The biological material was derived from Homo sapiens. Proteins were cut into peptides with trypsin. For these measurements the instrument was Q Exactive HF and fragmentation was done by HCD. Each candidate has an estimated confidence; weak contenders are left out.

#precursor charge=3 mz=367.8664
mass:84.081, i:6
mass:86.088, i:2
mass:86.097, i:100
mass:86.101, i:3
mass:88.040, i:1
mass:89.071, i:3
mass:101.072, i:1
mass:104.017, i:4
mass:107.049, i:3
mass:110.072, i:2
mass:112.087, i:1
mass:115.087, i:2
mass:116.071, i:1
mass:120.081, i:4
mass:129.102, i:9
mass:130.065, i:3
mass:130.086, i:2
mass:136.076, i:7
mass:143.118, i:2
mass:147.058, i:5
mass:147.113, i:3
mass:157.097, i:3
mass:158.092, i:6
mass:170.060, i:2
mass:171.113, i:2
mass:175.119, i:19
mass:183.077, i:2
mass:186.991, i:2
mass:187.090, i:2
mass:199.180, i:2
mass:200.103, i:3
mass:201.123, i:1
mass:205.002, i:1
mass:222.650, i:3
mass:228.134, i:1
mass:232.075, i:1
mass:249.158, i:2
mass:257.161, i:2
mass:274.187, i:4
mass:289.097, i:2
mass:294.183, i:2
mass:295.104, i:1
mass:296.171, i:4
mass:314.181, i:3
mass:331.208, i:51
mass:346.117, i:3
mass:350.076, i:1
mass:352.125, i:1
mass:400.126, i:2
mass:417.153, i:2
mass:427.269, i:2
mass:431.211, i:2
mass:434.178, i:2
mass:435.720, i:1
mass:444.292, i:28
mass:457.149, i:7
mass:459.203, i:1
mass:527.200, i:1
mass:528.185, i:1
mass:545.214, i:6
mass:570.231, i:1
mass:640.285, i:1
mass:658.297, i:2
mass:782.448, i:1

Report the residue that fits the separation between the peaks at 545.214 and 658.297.
The two peaks differ by 113.083; this matches leucine or isoleucine (L/I), residue mass 113.084.

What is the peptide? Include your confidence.
  AQC[+71.0371]GGGLLGVR	very high

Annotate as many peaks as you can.
mz,ion
86.097,immonium L/I
101.072,immonium Q
112.087,immonium R-17
129.102,int GV-28
143.118,int GL-28
157.097,int GV
158.092,y1-17
171.113,int GL
175.119,y1
183.077,b2-17
200.103,b2
222.650,y4^2
228.134,int GGL
232.075,int C[+71.0371]G
257.161,y2-17
274.187,y2
289.097,int C[+71.0371]GG
314.181,y3-17
331.208,y3
346.117,int C[+71.0371]GGG
417.153,int QC[+71.0371]GG
427.269,y4-17
444.292,y4
527.200,b6-18
528.185,b6-17
545.214,b6
640.285,b7-18
658.297,b7

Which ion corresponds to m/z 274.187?
Assignment for m/z 274.187: y2, i.e. the last 2 residues (VR), charge 1+.

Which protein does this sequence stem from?
Versican core protein (VCAN, P13611), residues 313 to 323.

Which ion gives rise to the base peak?
The peak at m/z 86.097 comes from immonium L/I, that is, the immonium ion of leucine or isoleucine.